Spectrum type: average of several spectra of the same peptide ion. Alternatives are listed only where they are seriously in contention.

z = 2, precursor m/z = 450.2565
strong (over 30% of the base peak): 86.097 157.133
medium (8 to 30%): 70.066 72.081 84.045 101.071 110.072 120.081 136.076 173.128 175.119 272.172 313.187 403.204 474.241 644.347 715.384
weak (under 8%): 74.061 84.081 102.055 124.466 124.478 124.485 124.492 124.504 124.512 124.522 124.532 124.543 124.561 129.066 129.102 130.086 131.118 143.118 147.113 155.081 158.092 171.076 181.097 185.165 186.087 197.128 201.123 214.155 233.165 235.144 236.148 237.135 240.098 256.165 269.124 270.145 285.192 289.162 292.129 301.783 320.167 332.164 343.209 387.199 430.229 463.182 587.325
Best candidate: ALAGIANGGR 0.99
PTMs: none
Elemental formula: C37H66N14O12
Calculated mass: 898.4985 Da
Order not shown by the fragments: A1-L2
Peak identities:
175.119 y1
289.162 y3
403.204 y4
474.241 y5
587.325 y6
644.347 y7
715.384 y8
256.165 b3
313.187 b4
158.092 y1-NH3
157.133 a2
285.192 a4
101.071 internal AG-CO
129.066 internal AG
186.087 internal AN
86.097 L/I immonium

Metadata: The analysed material came from Escherichia coli. Method used for fragmentation: HCD.